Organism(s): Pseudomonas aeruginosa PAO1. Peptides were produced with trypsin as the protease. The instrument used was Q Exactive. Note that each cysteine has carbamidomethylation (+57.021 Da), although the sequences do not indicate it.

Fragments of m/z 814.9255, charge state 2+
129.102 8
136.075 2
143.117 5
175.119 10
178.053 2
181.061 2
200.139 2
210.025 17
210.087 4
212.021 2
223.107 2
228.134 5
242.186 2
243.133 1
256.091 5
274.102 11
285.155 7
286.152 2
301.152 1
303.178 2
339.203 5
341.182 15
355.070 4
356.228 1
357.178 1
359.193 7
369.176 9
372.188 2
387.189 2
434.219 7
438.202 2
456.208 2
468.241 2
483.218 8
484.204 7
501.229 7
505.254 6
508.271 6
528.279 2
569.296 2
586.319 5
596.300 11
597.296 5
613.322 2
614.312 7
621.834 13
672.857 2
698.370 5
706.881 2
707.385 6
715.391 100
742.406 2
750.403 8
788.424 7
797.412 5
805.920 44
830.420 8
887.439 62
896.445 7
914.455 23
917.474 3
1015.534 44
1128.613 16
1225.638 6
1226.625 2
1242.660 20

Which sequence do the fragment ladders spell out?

The neutral mass calculated from the precursor m/z 814.9255 and charge 2+ is 1627.836 Da.

y ions: C-terminus first, starting mass water plus a proton (19.018):
y1 175.119: +156.101 = R
y2 303.178: +128.059 = Q
y3 434.219: +131.041 = M
y4 505.254: +71.035 = A
y6 715.391: +210.137 = maybe L/I + P; order not shown
y7 830.420: +115.029 = D
y8 887.439: +57.019 = G
y9 1015.534: +128.095 = K
y10 1128.613: +113.079 = L/I
y11 1242.660: +114.047 = N
From: last y ion; to: whole peptide (MH+); difference: 386.18 = a stretch of undetermined residues

b series, read from the N-terminus, starting from a proton (1.007):
b? 274.102: +273.095 = maybe C(+57.02) + L/I, or S + W; order not shown
b? 387.189: +113.087 = L/I
b? 501.229: +114.040 = N
b? 614.312: +113.083 = L/I
b? 742.406: +128.094 = K
b? 914.455: +172.049 = maybe D + G; order not shown

From these steps alone: <gap 273.095>LNLKGD<gap 210.137>AMQR. I and L are not distinguished.

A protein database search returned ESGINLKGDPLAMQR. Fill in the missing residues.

The gap of 273.095 is ESG, calculated 273.096.
The gap of 210.137 is PL, calculated 210.137.
Calculated mass 1627.835 Da; observed 1627.836 Da.

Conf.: 99%
Assigned peaks: y(1) at 175.119 | int(IN-28) at 200.139 | int(IN) at 228.134 | int(LK) at 242.186 | b(3)-18 at 256.091 | b(3) at 274.102 | int(GIN) at 285.155 | y(2)-17 at 286.152 | int(KGD) at 301.152 | y(2) at 303.178 | int(NLK) at 356.228 | a(4) at 359.193 | b(4)-18 at 369.176 | int(SGIN) at 372.188 | b(4) at 387.189 | y(3) at 434.219 | b(5)-18 at 483.218 | b(5)-17 at 484.204 | b(5) at 501.229 | y(4) at 505.254 | y(9)(2+) at 508.271 | a(6) at 586.319 | b(6)-18 at 596.300 | y(11)-17(2+) at 613.322 | b(6) at 614.312 | y(11)(2+) at 621.834 | y(6)-17 at 698.370 | y(13)(2+) at 706.881 | y(6) at 715.391 | b(7) at 742.406 | y(14)(2+) at 750.403 | parent-18(2+) at 805.920 | y(7) at 830.420 | y(8) at 887.439 | b(9)-18 at 896.445 | b(9) at 914.455 | y(9) at 1015.534 | y(10) at 1128.613 | y(11)-17 at 1225.638 | y(11) at 1242.660